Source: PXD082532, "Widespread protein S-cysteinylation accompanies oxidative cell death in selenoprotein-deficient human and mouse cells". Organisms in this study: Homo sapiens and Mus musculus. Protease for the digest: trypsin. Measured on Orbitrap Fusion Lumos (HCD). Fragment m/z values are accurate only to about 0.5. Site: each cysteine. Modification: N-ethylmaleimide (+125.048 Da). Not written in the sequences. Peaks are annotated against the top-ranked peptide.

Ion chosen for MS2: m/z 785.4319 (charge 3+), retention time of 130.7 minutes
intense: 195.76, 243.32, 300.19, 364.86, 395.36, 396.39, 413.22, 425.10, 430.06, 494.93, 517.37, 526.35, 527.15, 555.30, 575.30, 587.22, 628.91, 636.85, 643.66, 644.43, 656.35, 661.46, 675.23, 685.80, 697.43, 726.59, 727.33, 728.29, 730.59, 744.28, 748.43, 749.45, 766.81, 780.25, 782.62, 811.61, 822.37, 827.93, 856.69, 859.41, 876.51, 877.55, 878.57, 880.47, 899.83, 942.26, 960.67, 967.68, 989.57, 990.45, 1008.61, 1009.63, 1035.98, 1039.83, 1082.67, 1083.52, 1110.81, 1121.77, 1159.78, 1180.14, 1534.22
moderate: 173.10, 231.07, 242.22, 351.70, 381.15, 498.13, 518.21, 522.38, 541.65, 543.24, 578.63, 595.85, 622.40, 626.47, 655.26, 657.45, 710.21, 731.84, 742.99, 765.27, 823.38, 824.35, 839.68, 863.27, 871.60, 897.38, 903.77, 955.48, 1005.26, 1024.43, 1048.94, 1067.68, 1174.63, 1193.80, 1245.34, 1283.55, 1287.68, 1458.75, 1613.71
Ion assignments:
ion	m/z
y_2-18	242.22
b_2	300.19
b_3	413.22
y_5	517.37
b_4	526.35
y_13^2	636.85
y_7-17	644.43
b_5	655.26
y_7	661.46
y_8	748.43
y_8 iso1	749.45
y_9	876.51
y_10	989.57
y_10 iso1	990.45
b_9	1082.67
b_9 iso1	1083.52
y_12	1159.78
Best match: [+42.0106]-EQLLEALQDLGLLQSGSISGLK - 0.80